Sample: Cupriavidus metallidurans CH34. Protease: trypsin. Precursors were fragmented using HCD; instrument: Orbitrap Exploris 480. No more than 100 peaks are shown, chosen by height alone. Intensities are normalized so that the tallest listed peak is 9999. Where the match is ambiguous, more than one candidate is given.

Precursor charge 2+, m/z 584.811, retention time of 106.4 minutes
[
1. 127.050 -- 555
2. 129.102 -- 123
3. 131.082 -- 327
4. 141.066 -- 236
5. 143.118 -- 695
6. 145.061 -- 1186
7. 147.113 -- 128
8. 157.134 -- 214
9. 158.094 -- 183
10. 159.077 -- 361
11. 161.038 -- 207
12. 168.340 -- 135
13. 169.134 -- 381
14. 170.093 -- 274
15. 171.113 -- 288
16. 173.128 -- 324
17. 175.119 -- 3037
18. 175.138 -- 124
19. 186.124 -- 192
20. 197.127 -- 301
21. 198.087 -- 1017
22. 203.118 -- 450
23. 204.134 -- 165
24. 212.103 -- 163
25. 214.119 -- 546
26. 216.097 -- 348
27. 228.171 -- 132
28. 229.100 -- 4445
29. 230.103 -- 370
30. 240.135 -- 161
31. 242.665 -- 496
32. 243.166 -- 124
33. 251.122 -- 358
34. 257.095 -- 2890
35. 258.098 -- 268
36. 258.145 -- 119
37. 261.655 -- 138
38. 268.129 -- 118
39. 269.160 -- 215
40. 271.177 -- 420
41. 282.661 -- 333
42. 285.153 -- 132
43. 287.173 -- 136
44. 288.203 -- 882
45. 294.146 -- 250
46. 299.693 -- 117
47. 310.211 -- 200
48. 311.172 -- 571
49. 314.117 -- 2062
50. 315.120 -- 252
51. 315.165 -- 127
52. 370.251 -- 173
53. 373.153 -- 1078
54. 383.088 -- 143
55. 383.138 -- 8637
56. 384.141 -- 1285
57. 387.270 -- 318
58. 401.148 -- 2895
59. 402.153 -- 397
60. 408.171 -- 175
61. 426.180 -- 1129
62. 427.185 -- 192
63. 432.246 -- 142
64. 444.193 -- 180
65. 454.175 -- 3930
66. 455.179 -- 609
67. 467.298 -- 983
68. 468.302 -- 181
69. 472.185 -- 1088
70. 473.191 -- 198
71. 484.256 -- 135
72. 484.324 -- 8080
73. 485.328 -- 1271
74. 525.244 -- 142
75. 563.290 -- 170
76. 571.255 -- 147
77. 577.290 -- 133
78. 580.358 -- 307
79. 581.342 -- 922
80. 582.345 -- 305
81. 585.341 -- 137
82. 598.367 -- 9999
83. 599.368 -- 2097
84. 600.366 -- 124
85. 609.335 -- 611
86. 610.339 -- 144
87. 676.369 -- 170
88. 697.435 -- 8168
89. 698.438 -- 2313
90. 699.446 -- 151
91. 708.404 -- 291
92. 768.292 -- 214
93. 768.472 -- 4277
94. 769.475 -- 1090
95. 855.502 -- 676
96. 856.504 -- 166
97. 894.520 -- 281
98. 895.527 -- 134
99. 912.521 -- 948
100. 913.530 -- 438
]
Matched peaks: {"175.119": "y1 +R", "288.203": "y2 +L", "387.270": "y3 +V", "484.324": "y4 +P", "598.367": "y5 +N", "697.435": "y6 +V", "768.472": "y7 +A", "855.502": "y8 +S", "912.521": "y9 +G", "257.095": "b2 +C[Pyro-carbamidomethyl]L", "314.117": "b3 +G", "401.148": "b4 +S", "472.185": "b5 +A", "571.255": "b6 +V", "158.094": "y1-NH3", "271.177": "y2-NH3", "467.298": "y4-NH3", "581.342": "y5-NH3", "894.520": "y9-H2O", "383.138": "b4-H2O", "454.175": "b5-H2O", "229.100": "a2", "373.153": "a4", "444.193": "a5", "127.050": "int(GS-H2O)", "131.082": "int(SA-CO)", "141.066": "int(SA-H2O)", "143.118": "int(LG-CO)", "145.061": "int(GS)", "159.077": "int(SA)", "169.134": "int(PV-CO)", "171.113": "int(LG)", "186.124": "int(VN-CO)", "197.127": "int(PV)", "198.087": "int(GSA-H2O)", "212.103": "int(NP)", "214.119": "int(VN)", "216.097": "int(GSA)", "240.135": "int(LGS-H2O)", "258.145": "int(LGS)", "285.153": "int(AVN)", "310.211": "int(PVL)", "311.172": "int(VNP)", "315.165": "int(GSAV)", "230.103": "a2 M+1", "258.098": "b2 M+1", "315.120": "b3 M+1", "384.141": "b4-H2O M+1", "402.153": "b4 M+1", "455.179": "b5-H2O M+1", "468.302": "y4-NH3 M+1", "473.191": "b5 M+1", "485.328": "y4 M+1", "582.345": "y5-NH3 M+1", "599.368": "y5 M+1", "698.438": "y6 M+1", "699.446": "y6 M+2", "769.475": "y7 M+1", "856.504": "y8 M+1", "895.527": "y9-H2O M+1", "913.530": "y9 M+1"}
Rank 1: C[Pyro-carbamidomethyl]LGSAVNPVLR
Conf.: 0.75